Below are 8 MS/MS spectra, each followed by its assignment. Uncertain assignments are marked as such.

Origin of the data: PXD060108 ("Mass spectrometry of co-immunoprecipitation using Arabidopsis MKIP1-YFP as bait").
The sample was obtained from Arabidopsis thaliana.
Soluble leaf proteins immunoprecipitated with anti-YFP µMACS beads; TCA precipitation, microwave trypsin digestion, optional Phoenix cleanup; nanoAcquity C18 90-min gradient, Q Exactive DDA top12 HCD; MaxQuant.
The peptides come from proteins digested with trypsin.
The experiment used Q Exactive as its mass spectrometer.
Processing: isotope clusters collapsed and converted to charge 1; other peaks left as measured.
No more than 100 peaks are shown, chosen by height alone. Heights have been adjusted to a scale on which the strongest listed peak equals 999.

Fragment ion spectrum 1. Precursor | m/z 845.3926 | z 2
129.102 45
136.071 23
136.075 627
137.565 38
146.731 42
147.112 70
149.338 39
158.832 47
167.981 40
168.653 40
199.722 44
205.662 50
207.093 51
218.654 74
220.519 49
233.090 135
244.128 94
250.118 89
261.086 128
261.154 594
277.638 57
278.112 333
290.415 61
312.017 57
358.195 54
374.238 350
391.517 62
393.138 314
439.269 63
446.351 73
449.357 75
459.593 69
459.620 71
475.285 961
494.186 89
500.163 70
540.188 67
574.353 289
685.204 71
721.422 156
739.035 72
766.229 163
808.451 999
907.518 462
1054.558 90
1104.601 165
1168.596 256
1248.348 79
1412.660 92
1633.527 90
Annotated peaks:
129.102  y1-H2O
136.075  immonium Y
147.112  y1
244.128  y2-NH3
250.118  a2
261.086  b2-NH3
261.154  y2
278.112  b2
374.238  y3
393.138  b3
475.285  y4
574.353  y5
721.422  y6
766.229  b6-NH3
808.451  y7
907.518  y8
1054.558  y9
1104.601  y10-CH4SO
1168.596  y10
1412.660  y12
Ranking:
  YNDENM[+15.9949]VSFVTLNK	secure
Precursor error: -0.6 ppm | Order not fixed by the main ion series: Y1-N2

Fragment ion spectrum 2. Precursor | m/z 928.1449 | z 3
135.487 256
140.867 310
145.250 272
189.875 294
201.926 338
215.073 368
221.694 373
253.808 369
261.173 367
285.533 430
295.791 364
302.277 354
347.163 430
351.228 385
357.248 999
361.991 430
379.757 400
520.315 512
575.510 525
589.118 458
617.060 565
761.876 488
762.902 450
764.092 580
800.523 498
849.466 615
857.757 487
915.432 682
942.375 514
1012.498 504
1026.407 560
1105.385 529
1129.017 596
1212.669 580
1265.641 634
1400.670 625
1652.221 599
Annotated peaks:
357.248  y3
520.315  y4
849.466  y7
915.432  b9
1012.498  b10
Ranking:
  DKLLDGSGEPFFVLNSDVISEYPLK	uncertain

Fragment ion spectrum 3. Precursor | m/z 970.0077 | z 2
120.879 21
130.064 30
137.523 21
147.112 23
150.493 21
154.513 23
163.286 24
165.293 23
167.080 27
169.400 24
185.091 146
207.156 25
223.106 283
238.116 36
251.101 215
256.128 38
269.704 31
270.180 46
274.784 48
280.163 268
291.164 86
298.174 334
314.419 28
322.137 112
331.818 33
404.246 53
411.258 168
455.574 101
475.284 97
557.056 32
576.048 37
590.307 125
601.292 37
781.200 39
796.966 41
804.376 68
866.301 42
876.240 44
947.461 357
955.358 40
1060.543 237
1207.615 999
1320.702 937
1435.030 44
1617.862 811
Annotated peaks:
147.112  y1
167.080  internal-PS-H2O
185.091  internal-PS
223.106  a2
238.116  internal-APS-H2O
251.101  b2
256.128  internal-APS
280.163  internal-PSI-H2O
291.164  y3
298.174  internal-PSI
322.137  b3
404.246  y4
411.258  internal-PSII
475.284  y5
590.307  y6
601.292  b6-H2O
947.461  y9
1060.543  y10
1207.615  y11
1320.702  y12
1617.862  y15
Ranking:
  SYAPSIIFIDEIDAIGSK	secure
Precursor error: +1.2 ppm | Order not fixed by the main ion series: S1-Y2, P4-I6, D10-I12, G16-S17

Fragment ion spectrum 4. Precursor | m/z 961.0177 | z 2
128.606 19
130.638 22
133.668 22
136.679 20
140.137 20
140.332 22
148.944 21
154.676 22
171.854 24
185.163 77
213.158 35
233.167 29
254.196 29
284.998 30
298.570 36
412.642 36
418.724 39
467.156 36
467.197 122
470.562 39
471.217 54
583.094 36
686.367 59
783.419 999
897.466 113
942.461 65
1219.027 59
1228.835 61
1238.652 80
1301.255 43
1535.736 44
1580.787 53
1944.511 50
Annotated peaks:
185.163  a2
213.158  b2
471.217  internal-LQND
686.367  y6
783.419  y7
897.466  y8
1238.652  y11
Ranking:
  VLQNDIDLLNPPAELEK	probable
Precursor error: +0.2 ppm | Order not fixed by the main ion series: V1-L2, Q3-I6, D7-L9, P12-K17

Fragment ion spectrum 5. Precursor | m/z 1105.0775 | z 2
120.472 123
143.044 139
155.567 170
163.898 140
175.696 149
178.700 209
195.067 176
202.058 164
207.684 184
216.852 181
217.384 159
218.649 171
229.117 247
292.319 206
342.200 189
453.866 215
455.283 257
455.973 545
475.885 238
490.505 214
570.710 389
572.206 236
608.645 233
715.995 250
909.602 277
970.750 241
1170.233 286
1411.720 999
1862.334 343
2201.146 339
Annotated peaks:
229.117  b2
342.200  b3
455.283  b4
1411.720  y14
Ranking:
  DILIDDLPDGGANALNLNSLR	uncertain

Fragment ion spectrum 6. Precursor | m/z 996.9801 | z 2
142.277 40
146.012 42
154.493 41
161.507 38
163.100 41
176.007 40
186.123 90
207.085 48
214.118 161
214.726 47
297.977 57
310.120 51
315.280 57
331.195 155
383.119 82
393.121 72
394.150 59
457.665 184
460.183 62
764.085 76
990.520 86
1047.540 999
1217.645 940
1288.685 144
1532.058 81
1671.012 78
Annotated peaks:
186.123  a2
214.118  b2
331.195  y3
460.183  b4
990.520  y10
1047.540  y11
1217.645  y13
1288.685  y14
Ranking:
  NVMDMNAGLGGFAAALESPK	probable
Precursor error: +0.6 ppm | Order not fixed by the main ion series: N1-V2, M3-D4, M5-N6, G8-L9, G11-E17, S18-K20

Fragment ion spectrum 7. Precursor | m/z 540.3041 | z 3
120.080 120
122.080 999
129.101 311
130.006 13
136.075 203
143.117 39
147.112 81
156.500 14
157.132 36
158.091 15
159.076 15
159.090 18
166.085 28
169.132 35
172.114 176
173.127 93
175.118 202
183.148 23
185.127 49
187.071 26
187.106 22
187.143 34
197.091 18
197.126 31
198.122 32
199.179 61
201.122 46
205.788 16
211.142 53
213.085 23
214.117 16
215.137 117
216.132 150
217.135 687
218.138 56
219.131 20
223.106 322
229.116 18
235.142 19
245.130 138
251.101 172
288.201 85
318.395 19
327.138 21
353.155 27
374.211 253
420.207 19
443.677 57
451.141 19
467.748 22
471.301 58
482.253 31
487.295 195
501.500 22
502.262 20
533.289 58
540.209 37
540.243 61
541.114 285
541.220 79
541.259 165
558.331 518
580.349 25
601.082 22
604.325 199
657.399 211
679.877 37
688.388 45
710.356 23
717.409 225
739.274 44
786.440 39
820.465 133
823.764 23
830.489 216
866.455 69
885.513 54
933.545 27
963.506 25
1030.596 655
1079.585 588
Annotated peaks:
136.075  immonium Y
158.091  y1-NH3
175.118  y1
217.135  a2
218.138  a2 isotope
245.130  b2
374.211  y3
487.295  y4
558.331  y5
657.399  y6
820.465  y7
933.545  y8
1030.596  y9
Ranking:
  MIESKPLYVAIAQR	secure
Precursor error: -0.5 ppm | Order not fixed by the main ion series: M1-I2, E3-K5, A12-Q13

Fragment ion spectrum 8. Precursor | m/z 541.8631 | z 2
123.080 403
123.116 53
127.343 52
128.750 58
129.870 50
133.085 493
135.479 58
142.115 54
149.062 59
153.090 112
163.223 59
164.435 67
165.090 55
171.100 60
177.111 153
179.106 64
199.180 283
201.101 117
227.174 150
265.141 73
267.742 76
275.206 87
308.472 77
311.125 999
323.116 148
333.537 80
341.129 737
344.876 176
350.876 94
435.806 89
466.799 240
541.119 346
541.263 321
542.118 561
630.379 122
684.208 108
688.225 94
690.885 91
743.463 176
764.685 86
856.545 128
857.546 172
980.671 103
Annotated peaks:
199.180  a2
227.174  b2
630.379  y6
743.463  y7
856.545  y8
Ranking:
  LLLLAEGLLK	probable
Precursor error: +0.5 ppm | Order not fixed by the main ion series: A5-K10